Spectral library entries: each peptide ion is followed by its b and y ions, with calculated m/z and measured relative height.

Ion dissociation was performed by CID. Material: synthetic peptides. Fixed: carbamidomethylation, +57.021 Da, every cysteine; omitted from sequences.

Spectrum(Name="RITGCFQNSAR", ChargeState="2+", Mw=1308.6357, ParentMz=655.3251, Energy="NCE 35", masses=[246.156, 270.192, 288.148, 333.188, 368.184, 371.240, 428.262, 432.213, 447.231, 470.209, 489.235, 520.733, 532.751, 568.269, 575.290, 577.275, 588.292, 722.358, 735.361, 863.419, 882.389, 939.410, 977.462, 1040.458, 1064.494, 1135.531, 1153.542], heights=[74, 128, 181, 273, 205, 232, 356, 159, 259, 75, 288, 302, 820, 452, 303, 422, 951, 203, 398, 800, 152, 387, 577, 740, 373, 939, 999], label=["y2", "b2", "y5 2+", "y3", "b6 2+", "b3", "b4", "b7 2+", "y4", "y8 2+", "b8 2+", "y9 2+", "b9 2+", "b10 2+", "y5", "y10 2+", "b5", "y6", "b6", "b7", "y7", "y8", "b8", "y9", "b9", "b10", "y10"])

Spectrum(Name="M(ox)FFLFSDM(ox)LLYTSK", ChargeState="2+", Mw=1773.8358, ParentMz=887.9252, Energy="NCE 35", masses=[295.111, 335.193, 436.233, 442.180, 498.256, 537.263, 555.264, 610.797, 611.340, 667.339, 702.332, 724.424, 789.364, 814.407, 871.459, 904.391, 986.486, 1051.426, 1073.518, 1164.510, 1220.587, 1277.594, 1333.671, 1440.658, 1480.739, 1541.705, 1627.808, 1628.738], heights=[145, 197, 27, 553, 480, 4, 235, 25, 153, 7, 207, 79, 47, 11, 135, 34, 201, 21, 825, 90, 999, 368, 457, 223, 199, 70, 10, 19], label=["b2", "y3", "y7 2+", "b3", "y4", "y9 2+", "b4", "y10 2+", "y5", "y11 2+", "b5", "y6", "b6", "y13 2+", "y7", "b7", "y8", "b8", "y9", "b9", "y10", "b10", "y11", "b11", "y12", "b12", "y13", "b13"])

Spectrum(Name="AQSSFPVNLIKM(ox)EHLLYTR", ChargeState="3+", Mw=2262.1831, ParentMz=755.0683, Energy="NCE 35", masses=[276.167, 287.135, 333.203, 374.167, 401.732, 439.230, 466.253, 521.235, 552.314, 593.335, 603.819, 618.288, 660.361, 665.398, 666.853, 716.903, 717.357, 731.374, 773.924, 799.903, 802.457, 823.458, 831.400, 856.445, 871.985, 931.500, 944.484, 945.519, 989.035, 994.519, 1032.551, 1045.043, 1057.568, 1078.535, 1096.580, 1185.663, 1206.630, 1319.714, 1461.741, 1546.841, 1598.800, 1890.031], heights=[39, 18, 10, 13, 7, 76, 14, 26, 81, 15, 20, 33, 34, 35, 15, 12, 35, 84, 26, 37, 78, 24, 21, 21, 480, 11, 14, 170, 310, 124, 999, 19, 7, 15, 23, 6, 6, 2, 1, 2, 1, 1], label=["y2", "b3", "y5 2+", "b4", "y6 2+", "y3", "y7 2+", "b5", "y4", "b11 2+", "y9 2+", "b6", "y10 2+", "y5", "b12 2+", "y11 2+", "b7", "b13 2+", "y12 2+", "b14 2+", "y6", "y13 2+", "b8", "b15 2+", "y14 2+", "y7", "b9", "y15 2+", "y16 2+", "b17 2+", "y17 2+", "b18 2+", "b10", "y8", "y18 2+", "b11", "y9", "y10", "b13", "y12", "b14", "y15"])